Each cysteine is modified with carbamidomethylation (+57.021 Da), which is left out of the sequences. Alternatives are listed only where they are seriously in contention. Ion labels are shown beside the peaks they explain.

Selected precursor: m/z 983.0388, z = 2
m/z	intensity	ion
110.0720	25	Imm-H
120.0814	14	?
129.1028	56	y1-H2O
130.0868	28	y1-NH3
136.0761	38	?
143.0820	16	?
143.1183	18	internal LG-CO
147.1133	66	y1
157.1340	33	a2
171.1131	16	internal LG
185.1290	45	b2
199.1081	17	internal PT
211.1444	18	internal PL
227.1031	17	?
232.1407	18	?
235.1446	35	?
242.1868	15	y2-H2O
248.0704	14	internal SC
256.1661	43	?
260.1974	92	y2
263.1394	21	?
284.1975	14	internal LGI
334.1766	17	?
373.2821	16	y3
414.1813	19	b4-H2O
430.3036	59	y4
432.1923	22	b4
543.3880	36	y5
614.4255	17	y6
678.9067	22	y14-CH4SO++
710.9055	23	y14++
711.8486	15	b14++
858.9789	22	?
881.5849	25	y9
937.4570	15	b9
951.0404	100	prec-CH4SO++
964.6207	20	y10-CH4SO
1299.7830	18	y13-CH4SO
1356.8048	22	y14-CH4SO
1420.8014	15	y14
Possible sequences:
- ALSCLGPTHM[Oxidation]GPLALGILK	99%
Modified residues: oxidation on M10
Formula: C87H149N23O24S2
Precursor mass error: +2.2 ppm
Explained intensity: 79%
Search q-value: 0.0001
Neutral mass: 1964.063 Da

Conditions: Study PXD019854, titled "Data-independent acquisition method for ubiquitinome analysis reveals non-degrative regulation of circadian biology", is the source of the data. This sample is of Homo sapiens origin. Conditions of this sample: strain: U2OS; material: cells; treatment: MG132 (proteasome inhibitor); dose: 10 µM; time: 4 h; medium: DMEM with 10% fetal bovine serum; extract: diGly (K-ε-GG) antibody enrichment; fraction: pool P1. For digestion, trypsin was used. Instrument: Q Exactive, HCD.